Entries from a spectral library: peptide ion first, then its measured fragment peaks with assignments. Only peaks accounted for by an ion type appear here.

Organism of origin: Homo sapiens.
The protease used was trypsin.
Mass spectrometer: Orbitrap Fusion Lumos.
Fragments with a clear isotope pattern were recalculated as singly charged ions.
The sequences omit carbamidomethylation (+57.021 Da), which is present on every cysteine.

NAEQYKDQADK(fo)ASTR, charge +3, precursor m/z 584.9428
158.092 / 52% a2
169.059 / 5% b2-NH3
175.118 / 8% y1
186.087 / 41% b2
240.098 / 14% internal-EQ-H2O
258.107 / 13% internal-EQ
292.167 / 10% internal-YK
315.130 / 25% b3
343.158 / 6% internal-ADK(fo)
363.198 / 27% y3
434.235 / 44% y4
590.326 / 65% y5
705.350 / 72% y6
776.385 / 70% y7
904.445 / 44% y8
1019.471 / 100% y9
1147.570 / 75% y10
1310.633 / 62% y11
1420.674 / 98% y12-H2O
1549.718 / 69% y13-H2O
1567.733 / 81% y13
Reliability: fairly high